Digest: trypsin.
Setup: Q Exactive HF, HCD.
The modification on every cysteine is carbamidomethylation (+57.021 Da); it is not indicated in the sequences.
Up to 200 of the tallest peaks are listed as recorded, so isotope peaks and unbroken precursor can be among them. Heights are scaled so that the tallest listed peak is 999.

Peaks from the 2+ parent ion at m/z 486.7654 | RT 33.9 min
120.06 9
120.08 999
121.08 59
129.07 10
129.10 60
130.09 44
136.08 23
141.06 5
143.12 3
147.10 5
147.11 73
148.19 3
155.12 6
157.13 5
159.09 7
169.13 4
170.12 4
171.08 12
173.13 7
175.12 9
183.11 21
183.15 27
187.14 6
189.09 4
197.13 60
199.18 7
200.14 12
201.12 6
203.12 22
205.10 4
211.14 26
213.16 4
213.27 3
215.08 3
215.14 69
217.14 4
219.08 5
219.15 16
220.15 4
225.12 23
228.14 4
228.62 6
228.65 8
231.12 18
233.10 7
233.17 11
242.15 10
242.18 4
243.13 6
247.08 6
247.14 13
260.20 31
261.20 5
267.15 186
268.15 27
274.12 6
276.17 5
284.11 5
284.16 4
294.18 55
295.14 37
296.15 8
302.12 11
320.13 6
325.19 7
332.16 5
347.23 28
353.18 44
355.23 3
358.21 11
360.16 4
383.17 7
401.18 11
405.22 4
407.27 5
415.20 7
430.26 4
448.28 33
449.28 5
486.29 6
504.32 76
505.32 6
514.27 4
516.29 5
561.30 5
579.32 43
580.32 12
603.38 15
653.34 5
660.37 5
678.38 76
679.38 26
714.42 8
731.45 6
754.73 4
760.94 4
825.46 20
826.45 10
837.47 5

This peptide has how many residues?
8 amino acid residues.

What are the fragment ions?
120.08 imm F, 267.15 a2, 678.38 y6, 147.11 y1, 129.10 y1-H2O, 121.08 imm F 13C, 130.09 y1-NH3, 579.32 y5, 295.14 b2, 448.28 y4, 260.20 y2, 347.23 y3, 268.15 a2 13C, 679.38 y6 13C, 203.12 int VM-CO, 183.11 int SL-H2O, 825.46 y7, 231.12 int VM, 219.15 int FV-CO, 247.14 int FV, 171.08 int TS-H2O, 580.32 y5 13C, 302.12 int MTS-H2O, 296.15 b2 13C, 173.13 int SL-CO, 233.10 int MT, 320.13 int MTS, 201.12 int SL, 561.30 y5-H2O, 332.16 int VMT, 660.37 y6-H2O, 261.20 y2 13C, 449.28 y4 13C, 430.26 y4-H2O, 205.10 int MT-CO, 220.15 int FV-CO 13C, 189.09 int TS, 215.08 int MT-H2O

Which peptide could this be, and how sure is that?
FFVMTSLK
Assignment confidence: secure, 99%
Further peaks fit a co-eluting peptide: ELQVPIFK (2+), giving 243.13 b2, 294.18 y2, 407.27 y3, 504.32 y4, 603.38 y5, 731.45 y6